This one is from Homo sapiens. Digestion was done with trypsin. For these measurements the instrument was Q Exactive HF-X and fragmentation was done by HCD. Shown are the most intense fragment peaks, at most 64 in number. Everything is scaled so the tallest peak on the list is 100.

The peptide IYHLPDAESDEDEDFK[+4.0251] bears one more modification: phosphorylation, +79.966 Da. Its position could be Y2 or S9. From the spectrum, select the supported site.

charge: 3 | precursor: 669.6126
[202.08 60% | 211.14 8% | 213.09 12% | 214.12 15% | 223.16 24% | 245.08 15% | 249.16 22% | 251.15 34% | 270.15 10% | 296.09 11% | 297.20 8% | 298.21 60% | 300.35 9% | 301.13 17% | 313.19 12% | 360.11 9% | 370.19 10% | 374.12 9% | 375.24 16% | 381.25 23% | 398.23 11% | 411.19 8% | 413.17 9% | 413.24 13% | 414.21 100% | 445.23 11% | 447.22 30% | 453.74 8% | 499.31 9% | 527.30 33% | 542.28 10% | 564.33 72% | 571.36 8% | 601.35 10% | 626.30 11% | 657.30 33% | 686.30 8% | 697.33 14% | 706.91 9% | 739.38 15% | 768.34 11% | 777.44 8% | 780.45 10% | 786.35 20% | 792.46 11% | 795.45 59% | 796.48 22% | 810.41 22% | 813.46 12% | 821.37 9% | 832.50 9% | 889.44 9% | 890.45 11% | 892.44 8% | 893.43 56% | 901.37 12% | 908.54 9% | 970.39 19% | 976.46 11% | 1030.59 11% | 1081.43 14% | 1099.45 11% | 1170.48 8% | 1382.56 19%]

Compatible with b3 at 414.21, b4 at 527.30 and b7 at 810.41: S9. Not compatible: Y2. The modification is placed on S9, which gives IYHLPDAES[+79.9663]DEDEDFK[+4.0251].

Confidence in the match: 99%
Ion assignments: a2 249.16 | y2 298.21 | internal-DED 360.11 | b6^2 370.19 | internal-EDE 374.12 | internal-PDAE 413.17 | y3 413.24 | b3 414.21 | a4 499.31 | b4 527.30 | y4 542.28 | y5 657.30 | b6 739.38 | y6-18 768.34 | y6 786.35 | b7 810.41 | y7 901.37 | y8-98 970.39 | y9-98 1099.45 | y10-98 1170.48 | y12-98 1382.56